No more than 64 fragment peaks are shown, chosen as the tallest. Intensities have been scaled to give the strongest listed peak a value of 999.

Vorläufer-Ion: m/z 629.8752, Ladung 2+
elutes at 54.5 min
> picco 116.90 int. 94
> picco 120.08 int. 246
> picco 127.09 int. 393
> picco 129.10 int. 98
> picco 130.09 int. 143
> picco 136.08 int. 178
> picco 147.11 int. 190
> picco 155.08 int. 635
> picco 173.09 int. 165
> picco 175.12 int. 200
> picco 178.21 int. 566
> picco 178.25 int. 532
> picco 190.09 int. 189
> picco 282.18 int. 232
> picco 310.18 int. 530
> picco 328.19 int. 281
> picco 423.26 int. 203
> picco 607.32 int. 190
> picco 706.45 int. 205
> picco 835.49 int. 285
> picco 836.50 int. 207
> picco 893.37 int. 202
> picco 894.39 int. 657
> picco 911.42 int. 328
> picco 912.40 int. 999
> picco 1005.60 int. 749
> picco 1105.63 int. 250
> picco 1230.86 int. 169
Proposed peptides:
1. GPVGLEGLLIYK | high, 99%
Explained intensity: 39%
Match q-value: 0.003
Protein: Uncharacterized protein (I4F81_001455, A0ACC3BLL9)
Location: 415-426
Precursor neutral mass: 1257.736 Da
Residues whose order the peaks leave open: G1-P2, G4-L5, G7-L9
Fragment ions: 1005.60 (y9), 155.08 (b2), 310.18 (y2), 127.09 (a2), 835.49 (y7), 706.45 (y6), 423.26 (y3), 147.11 (y1), 136.08 (immonium Y), 130.09 (y1-NH3)

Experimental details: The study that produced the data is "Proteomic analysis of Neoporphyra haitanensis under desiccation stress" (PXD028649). The sample was prepared from Pyropia haitanensis. Sample details: material: thalli; treatment: hydrated (control). Proteolysis: trypsin. The fragmentation method was HCD, and the measurements were made on Orbitrap Fusion Lumos.